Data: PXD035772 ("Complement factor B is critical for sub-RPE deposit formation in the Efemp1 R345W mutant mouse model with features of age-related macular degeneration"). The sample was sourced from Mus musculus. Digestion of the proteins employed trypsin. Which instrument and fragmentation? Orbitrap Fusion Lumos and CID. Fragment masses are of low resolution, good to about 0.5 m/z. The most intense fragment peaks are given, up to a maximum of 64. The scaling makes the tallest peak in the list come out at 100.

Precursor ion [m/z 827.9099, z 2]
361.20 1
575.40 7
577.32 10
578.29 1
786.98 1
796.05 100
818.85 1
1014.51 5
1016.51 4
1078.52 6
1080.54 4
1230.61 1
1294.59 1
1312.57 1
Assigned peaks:
mz,ion
577.32,y5
1080.54,y9
361.20,b1
575.40,b3
1078.52,b7
1312.57,b9
578.29,y5 iso1
Possible identities:
1. [TMT6plex]-MVDM[Oxidation]LQDSFPAR, 90%
Mods: a TMT 6/10/11-plex tag on the N-terminus and oxidation on M4
Chemical formula: C68[13C]4H116N17[15N]O22S2
Backbone bonds with an ion: 4 of 11
Protein: Retinaldehyde-binding protein 1 (Rlbp1, Q9Z275)
Organism: Mus musculus
Neutral mass: 1653.805 Da
Order taken from the database: V2-D3, M4-D7, S8-F9, P10-R12